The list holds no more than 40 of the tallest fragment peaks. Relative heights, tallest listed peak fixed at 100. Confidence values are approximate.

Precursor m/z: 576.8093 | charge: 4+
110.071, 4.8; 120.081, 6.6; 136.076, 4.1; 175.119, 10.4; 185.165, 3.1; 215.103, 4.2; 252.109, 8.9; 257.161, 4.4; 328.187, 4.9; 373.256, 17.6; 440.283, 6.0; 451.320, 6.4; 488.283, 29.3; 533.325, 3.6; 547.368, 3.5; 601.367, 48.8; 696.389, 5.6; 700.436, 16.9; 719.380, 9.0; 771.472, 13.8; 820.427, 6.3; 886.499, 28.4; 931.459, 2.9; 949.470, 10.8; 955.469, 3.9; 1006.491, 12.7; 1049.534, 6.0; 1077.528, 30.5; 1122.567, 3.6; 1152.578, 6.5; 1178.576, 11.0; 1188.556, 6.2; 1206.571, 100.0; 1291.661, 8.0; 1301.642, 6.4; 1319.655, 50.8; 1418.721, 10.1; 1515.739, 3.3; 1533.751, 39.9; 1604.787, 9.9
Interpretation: (tmtpro)-GH(cam)YTEGAELVDAVLDVVR (70%); else other (30%)
Precursor neutral mass: 2303.208 Da
Peak assignments: 110.07 imm(H) | 136.08 imm(Y) | 175.12 y1 | 215.10 internal VD | 257.16 y2-17 | 328.19 internal LVD | 373.26 y3 | 488.28 y4 | 601.37 y5 | 700.44 y6 | 719.38 b3 | 771.47 y7 | 820.43 b4 | 886.50 y8 | 931.46 b5-18 | 949.47 b5 | 1006.49 b6 | 1049.53 a7 | 1077.53 b7 | 1178.58 a8 | 1188.56 b8-18 | 1206.57 b8 | 1291.66 a9 | 1301.64 b9-18 | 1319.66 b9 | 1418.72 b10 | 1515.74 b11-18 | 1533.75 b11 | 1604.79 b12

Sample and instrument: Material from Rattus norvegicus was analysed. Recorded for this sample: material: hippocampus; time: young adult (8 weeks old at start); tmt mix: ethanol gavage and water gavage rats; fraction: 23. Enzyme: trypsin. Measured on Q Exactive HF.